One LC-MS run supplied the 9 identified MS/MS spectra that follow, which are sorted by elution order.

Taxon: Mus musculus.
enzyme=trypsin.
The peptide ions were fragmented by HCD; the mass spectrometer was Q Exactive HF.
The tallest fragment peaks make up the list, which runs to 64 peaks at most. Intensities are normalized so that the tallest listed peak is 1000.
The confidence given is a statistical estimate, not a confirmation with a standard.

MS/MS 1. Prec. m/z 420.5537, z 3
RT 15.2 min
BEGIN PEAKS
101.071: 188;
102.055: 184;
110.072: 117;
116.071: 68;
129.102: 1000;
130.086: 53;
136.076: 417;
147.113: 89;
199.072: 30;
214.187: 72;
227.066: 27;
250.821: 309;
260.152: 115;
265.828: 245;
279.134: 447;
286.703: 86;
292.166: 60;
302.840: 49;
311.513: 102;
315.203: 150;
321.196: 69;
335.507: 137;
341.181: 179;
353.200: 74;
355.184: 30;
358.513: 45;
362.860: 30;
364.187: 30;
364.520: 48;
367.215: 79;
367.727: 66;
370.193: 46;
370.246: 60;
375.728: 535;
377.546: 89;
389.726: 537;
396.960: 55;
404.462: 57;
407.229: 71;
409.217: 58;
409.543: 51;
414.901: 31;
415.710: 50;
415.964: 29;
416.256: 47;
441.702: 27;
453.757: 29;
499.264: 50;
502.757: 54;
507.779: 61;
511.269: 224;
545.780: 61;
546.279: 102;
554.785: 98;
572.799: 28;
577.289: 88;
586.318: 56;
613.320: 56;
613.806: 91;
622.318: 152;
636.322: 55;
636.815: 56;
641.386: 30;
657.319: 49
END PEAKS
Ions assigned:
mz,ion
147.113,y1
315.203,y3
416.256,y4
370.246,b4
586.318,b6
129.102,y1-H2O
130.086,y1-NH3
102.055,immonium E
Peptide call: KAVASEEETPAK, probability 0.90
Elemental formula: C53H90N14O21
Share of listed intensity explained: 21%
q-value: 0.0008

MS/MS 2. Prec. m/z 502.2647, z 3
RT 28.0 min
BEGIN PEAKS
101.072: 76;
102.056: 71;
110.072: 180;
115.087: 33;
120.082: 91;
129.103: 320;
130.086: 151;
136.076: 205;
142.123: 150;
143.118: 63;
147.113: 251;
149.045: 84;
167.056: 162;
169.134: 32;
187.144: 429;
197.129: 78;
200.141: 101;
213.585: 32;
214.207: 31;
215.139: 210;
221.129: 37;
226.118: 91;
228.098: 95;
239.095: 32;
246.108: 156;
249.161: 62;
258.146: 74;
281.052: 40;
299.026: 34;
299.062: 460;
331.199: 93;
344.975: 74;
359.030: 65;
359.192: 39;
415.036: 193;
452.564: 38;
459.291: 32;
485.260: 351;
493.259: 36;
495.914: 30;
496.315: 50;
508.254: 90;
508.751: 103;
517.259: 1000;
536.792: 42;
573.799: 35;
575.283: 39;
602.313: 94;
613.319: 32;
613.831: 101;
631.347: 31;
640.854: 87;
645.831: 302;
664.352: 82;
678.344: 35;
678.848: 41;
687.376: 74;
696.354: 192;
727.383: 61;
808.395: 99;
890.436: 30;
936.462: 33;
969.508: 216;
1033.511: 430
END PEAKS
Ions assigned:
mz,ion
147.113,y1
808.395,y6
936.462,y7
1033.511,y8
517.259,y8 2+
573.799,y9 2+
602.313,y10 2+
645.831,y11 2+
696.354,y12 2+
215.139,b2
359.192,b4
129.103,y1-H2O
130.086,y1-NH3
258.146,y2-NH3
969.508,y8-CH4SO
485.260,y8-CH4SO 2+
508.254,y8-H2O 2+
508.751,y8-NH3 2+
613.831,y11-CH4SO 2+
664.352,y12-CH4SO 2+
197.129,b2-H2O
187.144,a2
331.199,a4
226.118,internal PQ
228.098,internal TSG-H2O
246.108,internal TSG
101.072,immonium Q
102.056,immonium E
Peptide call: ITSGIPQTERM(ox)QK, probability 0.99
Elemental formula: C62H109N19O22S
Share of listed intensity explained: 65%
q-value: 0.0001

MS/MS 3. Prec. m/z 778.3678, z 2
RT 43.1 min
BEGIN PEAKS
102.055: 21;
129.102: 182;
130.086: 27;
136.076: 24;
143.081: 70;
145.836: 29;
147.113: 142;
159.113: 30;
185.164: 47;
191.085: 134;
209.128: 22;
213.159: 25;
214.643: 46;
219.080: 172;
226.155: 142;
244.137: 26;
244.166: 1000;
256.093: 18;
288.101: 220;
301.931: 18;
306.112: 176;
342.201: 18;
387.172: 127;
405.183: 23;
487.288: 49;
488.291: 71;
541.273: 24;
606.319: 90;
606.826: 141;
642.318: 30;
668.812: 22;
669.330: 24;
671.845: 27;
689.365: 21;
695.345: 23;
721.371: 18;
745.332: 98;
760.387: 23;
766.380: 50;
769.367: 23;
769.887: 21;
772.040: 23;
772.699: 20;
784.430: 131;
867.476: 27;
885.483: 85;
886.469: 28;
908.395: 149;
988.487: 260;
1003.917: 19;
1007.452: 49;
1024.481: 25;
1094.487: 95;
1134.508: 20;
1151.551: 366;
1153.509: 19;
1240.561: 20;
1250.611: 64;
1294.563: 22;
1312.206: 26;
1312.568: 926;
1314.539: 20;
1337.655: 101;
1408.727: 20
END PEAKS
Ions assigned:
mz,ion
147.113,y1
244.166,y2
784.430,y7
885.483,y8
988.487,y9
1151.551,y10
1250.611,y11
1337.655,y12
669.330,y12 2+
219.080,b2
306.112,b3
405.183,b4
1312.568,b12
129.102,y1-H2O
130.086,y1-NH3
226.155,y2-H2O
867.476,y8-H2O
288.101,b3-H2O
387.172,b4-H2O
1294.563,b12-H2O
191.085,a2
769.367,prec-H2O 2+
541.273,internal PTRAD
136.076,immonium Y
Peptide call: SMSVYCTPTRADPK, probability 0.99
Elemental formula: C65H106N18O22S2
Share of listed intensity explained: 74%
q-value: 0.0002

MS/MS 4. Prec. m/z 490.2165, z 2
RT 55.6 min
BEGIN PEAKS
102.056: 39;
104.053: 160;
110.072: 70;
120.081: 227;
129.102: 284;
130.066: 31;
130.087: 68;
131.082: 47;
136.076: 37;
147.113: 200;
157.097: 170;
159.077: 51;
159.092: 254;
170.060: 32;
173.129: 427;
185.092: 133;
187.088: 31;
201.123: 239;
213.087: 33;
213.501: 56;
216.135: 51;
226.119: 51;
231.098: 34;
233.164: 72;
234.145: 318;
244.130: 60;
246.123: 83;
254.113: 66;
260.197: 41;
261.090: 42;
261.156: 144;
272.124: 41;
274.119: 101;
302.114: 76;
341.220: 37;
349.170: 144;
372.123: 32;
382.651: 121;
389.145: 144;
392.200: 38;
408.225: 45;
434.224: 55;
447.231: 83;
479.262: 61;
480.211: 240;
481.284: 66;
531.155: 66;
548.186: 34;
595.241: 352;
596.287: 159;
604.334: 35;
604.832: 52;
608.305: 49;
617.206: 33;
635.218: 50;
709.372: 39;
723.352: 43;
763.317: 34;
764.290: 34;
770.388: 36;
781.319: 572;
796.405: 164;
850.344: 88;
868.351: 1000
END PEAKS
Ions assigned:
mz,ion
147.113,y1
261.156,y2
408.225,y3
479.262,y4
608.305,y5
372.123,b3
129.102,y1-H2O
130.087,y1-NH3
244.130,y2-NH3
213.087,a2
102.056,immonium E
104.053,immonium M
120.081,immonium F
Peptide call: (pyro)-QEMEAFNK, probability 0.90
Elemental formula: C42H62N10O15S
Share of listed intensity explained: 18%
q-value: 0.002

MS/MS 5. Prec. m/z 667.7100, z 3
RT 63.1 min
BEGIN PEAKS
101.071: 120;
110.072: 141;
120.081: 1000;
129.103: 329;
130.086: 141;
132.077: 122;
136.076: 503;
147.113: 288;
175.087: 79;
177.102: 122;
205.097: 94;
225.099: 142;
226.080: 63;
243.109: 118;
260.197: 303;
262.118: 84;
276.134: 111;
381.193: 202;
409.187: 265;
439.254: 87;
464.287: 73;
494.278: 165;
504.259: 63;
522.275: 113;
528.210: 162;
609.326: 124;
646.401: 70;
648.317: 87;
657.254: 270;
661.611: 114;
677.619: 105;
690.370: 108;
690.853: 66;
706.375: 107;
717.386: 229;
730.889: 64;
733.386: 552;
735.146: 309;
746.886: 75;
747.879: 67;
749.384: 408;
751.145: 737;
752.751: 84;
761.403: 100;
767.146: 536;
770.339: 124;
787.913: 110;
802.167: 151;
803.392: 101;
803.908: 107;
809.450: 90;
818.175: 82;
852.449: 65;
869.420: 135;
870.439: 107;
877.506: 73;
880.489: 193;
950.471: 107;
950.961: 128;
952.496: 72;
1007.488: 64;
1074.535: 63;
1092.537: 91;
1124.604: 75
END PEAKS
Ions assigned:
mz,ion
646.401,y6
809.450,y7
880.489,y8
1124.604,y10
877.506,b7
439.254,b7 2+
101.071,immonium Q
110.072,immonium H
120.081,immonium F
136.076,immonium Y
Peptide call: LQTLRHQPFAYGTLTVR, probability 0.90
Elemental formula: C91H145N27O24
Share of listed intensity explained: 21%
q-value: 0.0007

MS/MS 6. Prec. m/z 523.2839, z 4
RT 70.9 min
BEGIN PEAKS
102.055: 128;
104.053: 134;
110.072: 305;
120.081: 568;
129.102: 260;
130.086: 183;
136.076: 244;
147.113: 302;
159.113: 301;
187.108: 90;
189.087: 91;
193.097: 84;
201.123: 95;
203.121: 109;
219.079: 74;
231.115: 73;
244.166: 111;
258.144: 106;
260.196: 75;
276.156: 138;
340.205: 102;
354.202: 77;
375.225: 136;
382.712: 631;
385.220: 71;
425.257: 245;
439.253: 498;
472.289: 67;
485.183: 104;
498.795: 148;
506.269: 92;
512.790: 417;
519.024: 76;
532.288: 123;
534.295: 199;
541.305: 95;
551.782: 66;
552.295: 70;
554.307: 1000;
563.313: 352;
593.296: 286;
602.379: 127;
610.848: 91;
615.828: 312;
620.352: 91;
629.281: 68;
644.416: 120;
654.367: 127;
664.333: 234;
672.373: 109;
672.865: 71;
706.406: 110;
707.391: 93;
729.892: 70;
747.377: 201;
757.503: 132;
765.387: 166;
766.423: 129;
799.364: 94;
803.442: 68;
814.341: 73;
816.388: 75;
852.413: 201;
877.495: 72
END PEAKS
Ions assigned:
mz,ion
147.113,y1
276.156,y2
375.225,y3
506.269,y4
593.296,y5
664.333,y6
765.387,y7
852.413,y8
707.391,b6
354.202,b6 2+
382.712,b7 2+
877.495,b8
439.253,b8 2+
512.790,b9 2+
563.313,b10 2+
129.102,y1-H2O
130.086,y1-NH3
258.144,y2-H2O
120.081,b2-NH3 2+
554.307,b10-H2O 2+
610.848,b11-H2O 2+
654.367,b12-H2O 2+
519.024,prec-NH3 4+
189.087,internal ST
201.123,internal IS
203.121,internal MV-CO
219.079,internal SM
231.115,internal MV
102.055,immonium E
104.053,immonium M
110.072,immonium H
Peptide call: VRVNTHGIFTISTASMVEK, probability 0.99
Elemental formula: C91H152N26O28S
Share of listed intensity explained: 64%
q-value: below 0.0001

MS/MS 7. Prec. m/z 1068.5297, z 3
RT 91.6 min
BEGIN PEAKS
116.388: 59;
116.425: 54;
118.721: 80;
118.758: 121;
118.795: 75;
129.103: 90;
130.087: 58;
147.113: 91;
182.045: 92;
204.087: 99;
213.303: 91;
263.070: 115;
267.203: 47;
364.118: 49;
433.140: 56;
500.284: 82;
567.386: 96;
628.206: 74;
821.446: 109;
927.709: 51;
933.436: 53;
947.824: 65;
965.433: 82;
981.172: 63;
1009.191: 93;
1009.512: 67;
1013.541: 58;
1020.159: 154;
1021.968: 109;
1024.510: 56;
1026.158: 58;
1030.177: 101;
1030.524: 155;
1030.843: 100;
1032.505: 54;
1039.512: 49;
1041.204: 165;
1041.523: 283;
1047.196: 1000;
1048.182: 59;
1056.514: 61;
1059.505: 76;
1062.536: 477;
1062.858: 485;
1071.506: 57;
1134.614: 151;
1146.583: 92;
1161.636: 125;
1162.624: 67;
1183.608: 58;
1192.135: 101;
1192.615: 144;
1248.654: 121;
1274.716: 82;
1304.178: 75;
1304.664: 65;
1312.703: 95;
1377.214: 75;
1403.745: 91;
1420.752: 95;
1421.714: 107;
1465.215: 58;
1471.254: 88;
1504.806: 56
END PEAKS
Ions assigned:
mz,ion
147.113,y1
500.284,y4
1161.636,y10
1274.716,y11
1403.745,y12
1504.806,y13
821.446,y14 2+
1013.541,y17 2+
1134.614,y19 2+
1192.135,y20 2+
1248.654,y21 2+
1312.703,y22 2+
1377.214,y23 2+
1420.752,y24 2+
1471.254,y25 2+
981.172,y25 3+
263.070,b2
364.118,b3
965.433,b16 2+
1021.968,b17 2+
1071.506,b18 2+
1465.215,b25 2+
129.103,y1-H2O
130.087,y1-NH3
1183.608,y20-NH3 2+
1304.178,y22-NH3 2+
433.140,b4-H2O
1047.196,prec-CH4SO 3+
1062.536,prec-H2O 3+
1062.858,prec-NH3 3+
Peptide call: DM(ox)TSEQLDEILRDHTEIVFARTSPQQK, probability 0.99
Elemental formula: C135H219N39O49S
Share of listed intensity explained: 58%
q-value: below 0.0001

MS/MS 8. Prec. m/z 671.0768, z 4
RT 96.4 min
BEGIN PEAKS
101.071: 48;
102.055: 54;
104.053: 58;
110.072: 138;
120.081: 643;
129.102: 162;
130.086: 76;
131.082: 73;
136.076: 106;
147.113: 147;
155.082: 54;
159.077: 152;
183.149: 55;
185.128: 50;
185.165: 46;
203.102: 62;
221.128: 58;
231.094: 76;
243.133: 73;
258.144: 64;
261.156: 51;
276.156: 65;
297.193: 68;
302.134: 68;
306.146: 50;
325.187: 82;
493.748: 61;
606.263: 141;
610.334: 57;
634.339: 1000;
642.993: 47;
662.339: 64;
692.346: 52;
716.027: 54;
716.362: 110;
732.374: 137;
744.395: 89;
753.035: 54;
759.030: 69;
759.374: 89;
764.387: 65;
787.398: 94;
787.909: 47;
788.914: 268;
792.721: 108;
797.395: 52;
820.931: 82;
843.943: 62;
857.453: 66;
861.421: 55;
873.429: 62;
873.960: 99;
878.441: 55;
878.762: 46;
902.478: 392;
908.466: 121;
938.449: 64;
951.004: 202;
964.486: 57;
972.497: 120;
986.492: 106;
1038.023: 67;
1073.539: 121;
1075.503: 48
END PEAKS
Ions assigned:
mz,ion
147.113,y1
276.156,y2
203.102,y3 2+
938.449,y8
1075.503,y9
787.398,y13 2+
843.943,y14 2+
908.466,y15 2+
972.497,y16 2+
1038.023,y17 2+
692.346,y17 3+
1073.539,y18 2+
716.027,y18 3+
759.030,y19 3+
792.721,y20 3+
159.077,b2
306.146,b3
129.102,y1-H2O
130.086,y1-NH3
258.144,y2-H2O
131.082,a2
302.134,internal TEA
101.071,immonium Q
102.055,immonium E
104.053,immonium M
110.072,immonium H
120.081,immonium F
136.076,immonium Y
716.362,y18 3+ 13C
Peptide call: TGFTEAMQELTRIQHGEYALEEK, probability 0.99
Elemental formula: C116H181N31O40S
Share of listed intensity explained: 43%
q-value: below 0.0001

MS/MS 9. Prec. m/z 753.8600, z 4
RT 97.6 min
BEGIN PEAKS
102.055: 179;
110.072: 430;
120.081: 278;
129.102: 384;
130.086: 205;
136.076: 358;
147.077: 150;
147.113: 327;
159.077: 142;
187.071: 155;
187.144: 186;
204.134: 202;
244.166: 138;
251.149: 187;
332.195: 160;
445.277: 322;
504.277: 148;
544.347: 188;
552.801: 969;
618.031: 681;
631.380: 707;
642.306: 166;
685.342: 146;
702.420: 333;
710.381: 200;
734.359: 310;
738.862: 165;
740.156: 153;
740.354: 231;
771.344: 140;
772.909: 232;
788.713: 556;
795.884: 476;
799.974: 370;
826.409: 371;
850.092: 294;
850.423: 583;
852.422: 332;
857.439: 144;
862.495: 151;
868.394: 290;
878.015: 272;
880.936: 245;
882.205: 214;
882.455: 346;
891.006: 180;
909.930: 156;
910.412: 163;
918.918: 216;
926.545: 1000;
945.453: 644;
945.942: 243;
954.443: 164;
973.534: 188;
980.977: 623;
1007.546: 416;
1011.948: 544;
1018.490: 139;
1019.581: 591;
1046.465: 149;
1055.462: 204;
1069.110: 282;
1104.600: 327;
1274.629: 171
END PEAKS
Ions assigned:
mz,ion
147.113,y1
204.134,y2
332.195,y3
445.277,y4
544.347,y5
631.380,y6
702.420,y7
868.394,b15 2+
918.918,b16 2+
954.443,b17 2+
1011.948,b18 2+
1055.462,b19 2+
129.102,y1-H2O
130.086,y1-NH3
910.412,b16-NH3 2+
1046.465,b19-H2O 2+
147.077,a2
102.055,immonium E
110.072,immonium H
120.081,immonium F
Peptide call: SSLEATHDMVTRFMETADSNSASVLQGK, probability 0.90
Elemental formula: C124H202N36O47S2
Share of listed intensity explained: 29%
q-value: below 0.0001